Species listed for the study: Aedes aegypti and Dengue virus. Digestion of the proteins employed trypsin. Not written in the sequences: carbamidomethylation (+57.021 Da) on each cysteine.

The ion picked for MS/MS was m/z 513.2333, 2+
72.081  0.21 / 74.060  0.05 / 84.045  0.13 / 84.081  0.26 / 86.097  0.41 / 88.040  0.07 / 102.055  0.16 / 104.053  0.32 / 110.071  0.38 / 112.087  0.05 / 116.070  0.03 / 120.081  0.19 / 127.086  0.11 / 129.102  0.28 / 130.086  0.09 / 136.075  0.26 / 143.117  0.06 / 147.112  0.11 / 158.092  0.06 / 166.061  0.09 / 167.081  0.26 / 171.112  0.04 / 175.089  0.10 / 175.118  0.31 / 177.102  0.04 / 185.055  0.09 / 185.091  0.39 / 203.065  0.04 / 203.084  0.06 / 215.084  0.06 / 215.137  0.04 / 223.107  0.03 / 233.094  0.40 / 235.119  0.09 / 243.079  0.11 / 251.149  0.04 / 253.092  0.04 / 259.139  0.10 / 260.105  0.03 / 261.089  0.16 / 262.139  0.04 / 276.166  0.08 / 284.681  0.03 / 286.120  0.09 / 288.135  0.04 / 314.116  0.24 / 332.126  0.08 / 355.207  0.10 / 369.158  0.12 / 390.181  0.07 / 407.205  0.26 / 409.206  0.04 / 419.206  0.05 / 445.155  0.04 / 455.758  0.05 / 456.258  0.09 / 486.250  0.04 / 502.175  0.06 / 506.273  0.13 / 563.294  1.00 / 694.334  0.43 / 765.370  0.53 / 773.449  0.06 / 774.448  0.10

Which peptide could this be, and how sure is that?
EMAMGVMTR - 0.99

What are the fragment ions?
72.081	Imm-V
74.060	Imm-T
84.045	Imm-E-H2O
102.055	a1
104.053	Imm-M
112.087	Imm-R-NH3
158.092	y1-NH3
175.089	int. MA-CO
175.118	y1
203.084	int. MA
233.094	a2
243.079	b2-H2O
259.139	y2-NH3
260.105	int. AMG
261.089	b2
276.166	y2
288.135	int. MGV
314.116	b3-H2O
332.126	b3
390.181	y3-NH3
407.205	y3
445.155	b4-H2O
502.175	b5-H2O
506.273	y4
563.294	y5
694.334	y6
765.370	y7

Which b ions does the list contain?
b2 and b3.

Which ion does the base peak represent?
mz=563.294; ion=y5; description=the last 5 residues (GVMTR), charge 1+

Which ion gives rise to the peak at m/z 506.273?
That peak, m/z 506.273, is y4: the last 4 residues (VMTR), charge 1+.